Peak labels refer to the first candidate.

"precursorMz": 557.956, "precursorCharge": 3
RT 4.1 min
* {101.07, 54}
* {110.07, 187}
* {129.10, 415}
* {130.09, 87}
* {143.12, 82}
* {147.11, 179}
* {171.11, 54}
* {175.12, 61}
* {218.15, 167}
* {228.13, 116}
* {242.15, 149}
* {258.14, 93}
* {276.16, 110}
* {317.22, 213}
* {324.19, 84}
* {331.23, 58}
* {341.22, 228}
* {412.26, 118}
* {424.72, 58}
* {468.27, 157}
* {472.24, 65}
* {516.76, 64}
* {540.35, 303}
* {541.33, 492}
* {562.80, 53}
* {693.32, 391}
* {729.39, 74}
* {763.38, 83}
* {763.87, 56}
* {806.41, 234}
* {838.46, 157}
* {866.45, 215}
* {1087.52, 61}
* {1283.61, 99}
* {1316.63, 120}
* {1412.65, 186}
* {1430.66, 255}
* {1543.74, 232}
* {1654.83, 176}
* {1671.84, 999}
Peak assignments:
mz,ion
101.07,imm Q
110.07,imm H
129.10,y1-H2O
130.09,y1-NH3
147.11,y1
258.14,y2-H2O
424.72,b8-H2O 2+
472.24,y8 2+
693.32,y6
729.39,b7
763.38,b14 2+
763.87,y14-NH3 2+
806.41,y7
838.46,a8
866.45,b8
1087.52,y10
1283.61,b12
1316.63,y12
1412.65,y13-H2O
1430.66,y13
1543.74,y14
1671.84,parent
Suggested sequence: KLNTQGSHLGSC[+57.0215]IEK
Reliability: 99%
Mods: carbamidomethylation on C12; Chemical formula: C69H118N22O24S; Calculated mass: 1670.8410 Da; Share of listed intensity explained: 62%; Bonds covered: 9 of 14

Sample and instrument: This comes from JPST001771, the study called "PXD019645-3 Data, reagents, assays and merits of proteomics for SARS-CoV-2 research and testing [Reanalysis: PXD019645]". The sample: material: cells. The enzyme used for digestion was trypsin. The measurements were made on Orbitrap Fusion Lumos.